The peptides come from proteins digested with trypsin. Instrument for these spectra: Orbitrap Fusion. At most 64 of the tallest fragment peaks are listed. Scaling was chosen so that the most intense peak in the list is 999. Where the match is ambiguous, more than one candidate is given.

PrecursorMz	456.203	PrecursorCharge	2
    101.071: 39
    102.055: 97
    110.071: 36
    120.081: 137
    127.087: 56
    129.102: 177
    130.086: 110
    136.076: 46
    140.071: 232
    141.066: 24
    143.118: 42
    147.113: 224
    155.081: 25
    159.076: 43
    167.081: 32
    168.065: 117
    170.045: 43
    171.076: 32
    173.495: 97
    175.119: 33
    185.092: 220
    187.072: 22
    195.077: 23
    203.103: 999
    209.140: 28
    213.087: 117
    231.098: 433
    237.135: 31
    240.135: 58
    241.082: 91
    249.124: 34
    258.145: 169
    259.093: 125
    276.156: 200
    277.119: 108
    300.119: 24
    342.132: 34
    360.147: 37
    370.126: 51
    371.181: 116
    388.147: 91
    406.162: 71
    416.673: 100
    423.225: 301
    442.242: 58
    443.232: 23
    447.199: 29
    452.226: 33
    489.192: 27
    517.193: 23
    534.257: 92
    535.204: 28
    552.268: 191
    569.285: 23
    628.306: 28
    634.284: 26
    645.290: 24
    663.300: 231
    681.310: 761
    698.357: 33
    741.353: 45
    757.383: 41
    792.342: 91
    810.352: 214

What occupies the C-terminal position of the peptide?
Lysine [K].

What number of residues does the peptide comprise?
The peptide is 7 residues long.

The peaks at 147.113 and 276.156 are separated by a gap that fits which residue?
The difference is 129.043, which corresponds to glutamate (E), residue mass 129.043.

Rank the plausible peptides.
TEEEFEK (confidence 99%)

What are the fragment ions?
imm(E) at 102.055, imm(F) at 120.081, y1-H2O at 129.102, y1-NH3 at 130.086, y1 at 147.113, a2 at 203.103, b2-H2O at 213.087, b2 at 231.098, int. EE-H2O at 241.082, int. EF-CO at 249.124, y2-H2O at 258.145, int. EE at 259.093, y2 at 276.156, int. EF at 277.119, b3-H2O at 342.132, int. EEF at 406.162, y3 at 423.225, parent-H2O(2+) at 447.199, y4-H2O at 534.257, int. EEEF at 535.204, y4 at 552.268, y5-H2O at 663.300, y5 at 681.310, y6-H2O at 792.342, y6 at 810.352